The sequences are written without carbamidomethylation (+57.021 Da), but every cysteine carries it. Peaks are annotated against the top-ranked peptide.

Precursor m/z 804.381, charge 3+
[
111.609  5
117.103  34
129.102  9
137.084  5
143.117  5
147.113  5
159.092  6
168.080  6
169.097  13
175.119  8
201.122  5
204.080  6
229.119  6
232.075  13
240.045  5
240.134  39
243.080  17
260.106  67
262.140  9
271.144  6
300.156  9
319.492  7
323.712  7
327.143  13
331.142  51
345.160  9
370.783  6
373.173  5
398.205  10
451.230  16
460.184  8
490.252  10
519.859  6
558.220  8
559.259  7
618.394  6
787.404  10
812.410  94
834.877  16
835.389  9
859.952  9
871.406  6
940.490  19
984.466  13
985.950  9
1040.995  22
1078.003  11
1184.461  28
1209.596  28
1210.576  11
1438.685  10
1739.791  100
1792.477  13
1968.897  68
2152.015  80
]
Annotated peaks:
129.102,y(1)-H2O
147.113,y(1)
201.122,LD-CO internal
204.080,CA-CO internal
229.119,LD internal
232.075,CA internal
260.106,b(2)
262.140,y(2)
300.156,ALD internal
331.142,b(3)
345.160,CAL internal
373.173,y(3)-H2O
398.205,y(7)-NH3^2+
460.184,CALD internal
490.252,y(4)
559.259,b(5)
812.410,y(7)
834.877,y(15)^2+
984.466,y(18)^2+
1040.995,y(19)^2+
1209.596,y(11)
1739.791,y(16)
2152.015,y(20)
ID: VCALDIAANNCPGDKPPQVEDK
Conf.: high, 99%
Other contenders: -
PTMs: only the fixed ones
Formula: C100H163N29O36S2
Bond coverage: 11 of 21
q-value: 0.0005
Protein: Succinate dehydrogenase [ubiquinone] flavoprotein subunit, mitochondrial (SdhAL, Q8SX97)
Precursor neutral mass: 2410.121 Da

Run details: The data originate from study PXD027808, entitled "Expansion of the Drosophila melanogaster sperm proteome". The biological source of the sample is Drosophila melanogaster. The sample: strain: w1118; material: sperm from seminal vesicles; time: 7 days old; medium: cornmeal medium. Protease used: trypsin. Instrument: Q Exactive.